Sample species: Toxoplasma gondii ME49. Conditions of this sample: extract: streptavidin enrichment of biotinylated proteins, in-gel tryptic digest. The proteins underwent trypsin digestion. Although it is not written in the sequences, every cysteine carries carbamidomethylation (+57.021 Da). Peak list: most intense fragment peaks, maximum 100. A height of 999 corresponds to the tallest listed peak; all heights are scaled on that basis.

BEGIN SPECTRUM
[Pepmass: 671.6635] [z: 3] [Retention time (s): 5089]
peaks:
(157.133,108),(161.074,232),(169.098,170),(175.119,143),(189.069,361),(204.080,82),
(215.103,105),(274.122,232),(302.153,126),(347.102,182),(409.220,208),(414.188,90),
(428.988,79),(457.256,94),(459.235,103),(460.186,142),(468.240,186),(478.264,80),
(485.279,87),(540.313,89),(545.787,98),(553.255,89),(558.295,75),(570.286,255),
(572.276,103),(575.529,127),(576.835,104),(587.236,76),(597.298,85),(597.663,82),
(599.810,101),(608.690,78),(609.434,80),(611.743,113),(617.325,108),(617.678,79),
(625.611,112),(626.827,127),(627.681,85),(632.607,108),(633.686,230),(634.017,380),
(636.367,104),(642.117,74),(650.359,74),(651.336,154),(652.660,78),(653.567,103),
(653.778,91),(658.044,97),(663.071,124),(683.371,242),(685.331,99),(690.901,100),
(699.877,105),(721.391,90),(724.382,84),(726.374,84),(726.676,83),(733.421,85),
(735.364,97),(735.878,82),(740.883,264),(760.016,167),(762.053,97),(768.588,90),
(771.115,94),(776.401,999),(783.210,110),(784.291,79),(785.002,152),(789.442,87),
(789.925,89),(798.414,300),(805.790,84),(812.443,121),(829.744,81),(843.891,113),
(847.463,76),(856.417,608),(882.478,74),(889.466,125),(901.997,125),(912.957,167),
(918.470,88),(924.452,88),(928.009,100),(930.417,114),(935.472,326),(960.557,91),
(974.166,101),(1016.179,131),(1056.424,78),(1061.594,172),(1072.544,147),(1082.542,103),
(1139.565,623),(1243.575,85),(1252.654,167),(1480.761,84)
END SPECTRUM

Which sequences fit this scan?
1. GMLCADLIGFHLFEYAR - 0.99

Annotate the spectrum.
161.074: a2
175.119: y1
189.069: b2
274.122: internal-LC
302.153: b3
347.102: internal-CAD
409.220: y3
459.235: y7-H2O++
460.186: internal-LCAD
468.240: y7++
570.286: y9++
626.827: y10++
652.660: y16+++
683.371: y11++
685.331: y5
740.883: y12++
776.401: y13++
798.414: y6
856.417: y14++
912.957: y15++
935.472: y7
1082.542: y8
1139.565: y9
1252.654: y10
1480.761: y12